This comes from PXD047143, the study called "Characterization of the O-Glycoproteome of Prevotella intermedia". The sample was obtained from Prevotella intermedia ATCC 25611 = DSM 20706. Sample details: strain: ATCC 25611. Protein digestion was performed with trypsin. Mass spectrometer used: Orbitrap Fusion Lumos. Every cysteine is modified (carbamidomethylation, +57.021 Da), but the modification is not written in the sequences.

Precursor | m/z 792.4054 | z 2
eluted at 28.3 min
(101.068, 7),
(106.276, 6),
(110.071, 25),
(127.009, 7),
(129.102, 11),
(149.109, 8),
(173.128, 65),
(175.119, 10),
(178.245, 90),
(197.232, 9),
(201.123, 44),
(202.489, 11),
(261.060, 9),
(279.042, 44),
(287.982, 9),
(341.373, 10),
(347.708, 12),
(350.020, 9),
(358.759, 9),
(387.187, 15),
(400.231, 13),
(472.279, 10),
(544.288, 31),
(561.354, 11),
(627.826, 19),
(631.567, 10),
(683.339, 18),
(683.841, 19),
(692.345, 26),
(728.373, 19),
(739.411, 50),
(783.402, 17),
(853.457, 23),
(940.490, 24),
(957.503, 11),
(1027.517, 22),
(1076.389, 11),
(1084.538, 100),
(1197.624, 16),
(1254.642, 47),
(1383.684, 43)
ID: TVEGLGSSNPIEN(-17.03)KR
Estimated probability: 0.75
Observed mass: 1582.796 Da
Ion assignments: y10 at 1084.54, a2 at 173.13, y6 at 739.41, y12 at 1254.64, b2 at 201.12, y13 at 1383.68, y13++ at 692.35, y8 at 940.49, y7 at 853.46, y9 at 1027.52, y13-NH3++ at 683.84, y12++ at 627.83, y13-H2O++ at 683.34, p-H2O++ at 783.40, y11 at 1197.62, b4 at 387.19, y3 at 400.23, y1 at 175.12